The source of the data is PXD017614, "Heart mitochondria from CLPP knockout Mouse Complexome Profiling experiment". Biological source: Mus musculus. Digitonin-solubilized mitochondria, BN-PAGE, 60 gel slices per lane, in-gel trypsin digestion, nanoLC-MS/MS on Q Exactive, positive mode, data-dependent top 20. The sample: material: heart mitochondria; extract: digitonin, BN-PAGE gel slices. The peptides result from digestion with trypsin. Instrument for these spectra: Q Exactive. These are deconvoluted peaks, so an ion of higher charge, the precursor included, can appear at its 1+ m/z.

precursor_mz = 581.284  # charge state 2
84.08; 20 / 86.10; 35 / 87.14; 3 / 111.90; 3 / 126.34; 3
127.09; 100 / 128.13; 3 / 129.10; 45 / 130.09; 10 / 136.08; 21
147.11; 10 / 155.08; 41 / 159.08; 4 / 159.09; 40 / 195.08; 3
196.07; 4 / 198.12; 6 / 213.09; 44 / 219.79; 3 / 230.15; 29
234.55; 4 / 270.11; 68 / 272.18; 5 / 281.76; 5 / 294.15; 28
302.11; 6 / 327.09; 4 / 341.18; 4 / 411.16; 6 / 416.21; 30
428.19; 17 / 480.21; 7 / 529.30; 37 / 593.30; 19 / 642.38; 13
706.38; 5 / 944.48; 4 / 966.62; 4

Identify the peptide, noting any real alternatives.
GPDWILGEM[Oxidation]K
P(correct): 0.99

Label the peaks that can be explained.
147.11 (y1) | 294.15 (y2) | 480.21 (y4) | 593.30 (y5) | 706.38 (y6) | 155.08 (b2) | 270.11 (b3) | 129.10 (y1-H2O) | 130.09 (y1-NH3) | 230.15 (y2-CH4SO) | 416.21 (y4-CH4SO) | 529.30 (y5-CH4SO) | 642.38 (y6-CH4SO) | 127.09 (a2) | 213.09 (PD internal) | 302.11 (DW internal) | 84.08 (immonium K-NH3) | 86.10 (immonium L/I) | 159.09 (immonium W)

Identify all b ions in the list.
b2 and b3.

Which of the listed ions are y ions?
y1, y2, y4, y5 and y6.

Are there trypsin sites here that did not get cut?
There are none.